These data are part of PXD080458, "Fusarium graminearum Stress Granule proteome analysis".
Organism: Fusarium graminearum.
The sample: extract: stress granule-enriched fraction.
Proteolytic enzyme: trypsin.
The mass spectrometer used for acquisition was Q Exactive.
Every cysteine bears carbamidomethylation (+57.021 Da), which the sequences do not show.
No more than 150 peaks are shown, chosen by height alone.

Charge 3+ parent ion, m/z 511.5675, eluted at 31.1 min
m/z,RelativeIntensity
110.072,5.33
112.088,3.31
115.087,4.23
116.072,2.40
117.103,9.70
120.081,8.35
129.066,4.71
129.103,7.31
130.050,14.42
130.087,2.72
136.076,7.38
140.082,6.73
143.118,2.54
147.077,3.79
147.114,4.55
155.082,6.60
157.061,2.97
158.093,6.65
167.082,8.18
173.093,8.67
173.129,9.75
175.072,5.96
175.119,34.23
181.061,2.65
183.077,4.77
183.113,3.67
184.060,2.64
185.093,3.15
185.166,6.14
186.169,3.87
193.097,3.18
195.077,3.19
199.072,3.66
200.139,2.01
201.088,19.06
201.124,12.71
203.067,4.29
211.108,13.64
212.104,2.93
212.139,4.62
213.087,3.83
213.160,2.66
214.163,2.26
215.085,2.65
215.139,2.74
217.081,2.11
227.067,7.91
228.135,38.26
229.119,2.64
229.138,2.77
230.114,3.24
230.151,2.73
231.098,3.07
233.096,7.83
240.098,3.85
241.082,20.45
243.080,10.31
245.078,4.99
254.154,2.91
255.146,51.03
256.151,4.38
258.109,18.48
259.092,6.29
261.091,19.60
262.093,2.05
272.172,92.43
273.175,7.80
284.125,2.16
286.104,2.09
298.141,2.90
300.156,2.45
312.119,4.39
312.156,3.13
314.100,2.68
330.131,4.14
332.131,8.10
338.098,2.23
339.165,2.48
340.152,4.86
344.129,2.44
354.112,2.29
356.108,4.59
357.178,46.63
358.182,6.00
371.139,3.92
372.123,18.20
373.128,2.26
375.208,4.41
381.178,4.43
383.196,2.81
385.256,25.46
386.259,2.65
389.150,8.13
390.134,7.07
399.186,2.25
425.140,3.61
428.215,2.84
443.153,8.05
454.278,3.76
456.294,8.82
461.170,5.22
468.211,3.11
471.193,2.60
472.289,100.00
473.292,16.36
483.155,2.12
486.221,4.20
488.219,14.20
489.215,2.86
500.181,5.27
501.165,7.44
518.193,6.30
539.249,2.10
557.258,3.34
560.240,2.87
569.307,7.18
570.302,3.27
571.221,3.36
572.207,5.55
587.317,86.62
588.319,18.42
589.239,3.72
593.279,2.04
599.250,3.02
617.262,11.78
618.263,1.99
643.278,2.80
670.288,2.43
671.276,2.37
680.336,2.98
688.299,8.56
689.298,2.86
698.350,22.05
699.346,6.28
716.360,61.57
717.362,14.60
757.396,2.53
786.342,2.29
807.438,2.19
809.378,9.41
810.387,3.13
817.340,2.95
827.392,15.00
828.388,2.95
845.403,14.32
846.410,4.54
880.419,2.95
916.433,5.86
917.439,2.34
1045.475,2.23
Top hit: VQEMEAEEDSLPR, very high, 99%
Formula: C62H101N17O26S
Calculated mass: 1531.6824 Da
Share of listed intensity explained: 77%
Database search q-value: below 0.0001
Observed mass: 1531.681 Da
Residues whose order the peaks leave open: V1-Q2
Peak assignments:
112.09	imm R-NH3
158.09	y1-NH3
173.09	internal EA-CO
173.13	internal SL-CO
175.07	internal DS-CO
175.12	y1
183.08	internal EA-H2O
183.11	internal SL-H2O
200.14	a2
201.09	internal EA
201.12	internal SL
203.07	internal DS
211.11	b2-NH3
217.08	internal ED-CO
227.07	internal ED-H2O
228.14	b2
229.14	b2+i
230.11	internal QE-CO
231.10	internal EE-CO
233.10	internal EM-CO
240.10	internal QE-H2O
241.08	internal EE-H2O
243.08	internal EM-H2O
245.08	internal ED
255.15	y2-NH3
256.15	y2-NH3+i
258.11	internal QE
259.09	internal EE
261.09	internal EM
262.09	internal EM+i
272.17	y2
273.18	y2+i
312.12	internal EAE-H2O
330.13	internal EAE
332.13	internal MEA
339.17	b3-H2O
340.15	b3-NH3
357.18	b3
358.18	b3+i
371.14	internal QEM-H2O
372.12	internal EME-H2O
373.13	internal EME-H2O+i
385.26	y3
386.26	y3+i
389.15	internal QEM
390.13	internal EME
454.28	y4-H2O
461.17	internal EMEA
471.19	b4-NH3
472.29	y4
473.29	y4+i
488.22	b4
518.19	internal QEME
569.31	y5-H2O
587.32	y5
588.32	y5+i
599.25	b5-H2O
617.26	b5
618.26	b5+i
670.29	b6-H2O
671.28	b6-NH3
688.30	b6
689.30	b6+i
698.35	y6-H2O
716.36	y6
717.36	y6+i
817.34	b7
827.39	y7-H2O
828.39	y7-H2O+i
845.40	y7
846.41	y7+i
916.43	y8
917.44	y8+i
1045.48	y9